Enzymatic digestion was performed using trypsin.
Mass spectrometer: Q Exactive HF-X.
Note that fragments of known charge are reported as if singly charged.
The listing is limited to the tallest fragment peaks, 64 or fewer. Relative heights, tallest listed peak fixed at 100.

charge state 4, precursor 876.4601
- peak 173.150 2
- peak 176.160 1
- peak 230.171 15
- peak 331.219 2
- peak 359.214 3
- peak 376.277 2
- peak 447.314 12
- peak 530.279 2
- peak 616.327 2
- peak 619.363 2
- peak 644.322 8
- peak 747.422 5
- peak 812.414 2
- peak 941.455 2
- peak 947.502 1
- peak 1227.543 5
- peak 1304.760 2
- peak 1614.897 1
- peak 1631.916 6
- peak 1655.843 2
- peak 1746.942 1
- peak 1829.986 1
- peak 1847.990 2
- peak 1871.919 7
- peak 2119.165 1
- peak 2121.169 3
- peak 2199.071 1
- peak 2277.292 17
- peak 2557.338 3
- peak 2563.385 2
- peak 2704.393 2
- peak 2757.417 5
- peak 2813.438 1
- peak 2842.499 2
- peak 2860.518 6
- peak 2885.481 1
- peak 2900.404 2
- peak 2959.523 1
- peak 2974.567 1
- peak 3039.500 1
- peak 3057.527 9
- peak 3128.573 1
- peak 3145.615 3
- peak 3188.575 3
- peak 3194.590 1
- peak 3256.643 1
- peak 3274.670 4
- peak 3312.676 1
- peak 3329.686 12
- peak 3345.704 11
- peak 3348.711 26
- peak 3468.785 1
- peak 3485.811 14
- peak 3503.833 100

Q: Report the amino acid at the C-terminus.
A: K, that is, lysine.

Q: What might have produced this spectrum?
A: [TMT6plex]-EGNNPAENGDAK[TMT6plex]TDQAQK[TMT6plex]AEGAGDAK[TMT6plex]
Confidence in the match: 99%

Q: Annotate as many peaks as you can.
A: 230.17 is cleaved tag, 331.22 is a1, 359.21 is b1, 376.28 is y1, 447.31 is y2, 530.28 is b3, 616.33 is a4, 619.36 is y4, 644.32 is b4, 747.42 is y6, 812.41 is b6, 941.46 is b7, 947.50 is y8, 1227.54 is b10, 1304.76 is y9, 1614.90 is y12-NH3, 1631.92 is y12, 1655.84 is b12, 1746.94 is y13, 1829.99 is y14-H2O, 1847.99 is y14, 1871.92 is b14, 2199.07 is b17, 2813.44 is b21, 2842.50 is y22-NH3, 3039.50 is b24-NH3

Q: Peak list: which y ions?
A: y1, y2, y4, y6, y8, y9, y12, y13 and y14.

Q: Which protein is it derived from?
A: Non-histone chromosomal protein HMG-17 (HMGN2, P05204), residues 65 to 90.

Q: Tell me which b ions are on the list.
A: b1, b3, b4, b6, b7, b10, b12, b14, b17 and b21.